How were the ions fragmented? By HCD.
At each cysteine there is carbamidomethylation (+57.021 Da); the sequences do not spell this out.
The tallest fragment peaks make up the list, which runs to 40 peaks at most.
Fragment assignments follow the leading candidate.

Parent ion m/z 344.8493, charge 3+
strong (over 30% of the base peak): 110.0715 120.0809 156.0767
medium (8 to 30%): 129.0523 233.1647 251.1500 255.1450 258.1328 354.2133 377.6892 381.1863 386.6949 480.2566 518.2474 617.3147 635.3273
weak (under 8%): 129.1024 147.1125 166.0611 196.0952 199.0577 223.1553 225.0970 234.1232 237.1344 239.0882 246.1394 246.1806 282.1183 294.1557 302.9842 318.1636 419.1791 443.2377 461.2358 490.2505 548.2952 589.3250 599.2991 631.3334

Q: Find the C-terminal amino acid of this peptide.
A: Histidine [H].

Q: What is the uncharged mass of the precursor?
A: Computed: 1031.526 Da. Method: (m/z − 1.00728) × 3.

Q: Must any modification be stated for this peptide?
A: No, there is none to report.

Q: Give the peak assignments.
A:
m/z 156.0767: y1
m/z 255.1450: y2
m/z 354.2133: y3
m/z 246.1394: y4++
m/z 548.2952: y5
m/z 635.3273: y6
m/z 318.1636: y6++
m/z 386.6949: y7++
m/z 258.1328: y7+++
m/z 443.2377: y8++
m/z 237.1344: y2-H2O
m/z 617.3147: y6-H2O
m/z 377.6892: y7-H2O++
m/z 234.1232: b4-H2O++
m/z 233.1647: a2
m/z 223.1553: internal LH-CO
m/z 225.0970: internal HS
m/z 251.1500: internal LH
m/z 282.1183: internal HSG
m/z 294.1557: internal GHV
m/z 381.1863: internal SGHV
m/z 419.1791: internal HSGH
m/z 110.0715: immonium H
m/z 120.0809: immonium F

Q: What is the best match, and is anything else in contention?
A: FLHSGHVVH
Reliability: 99%
Next best: none found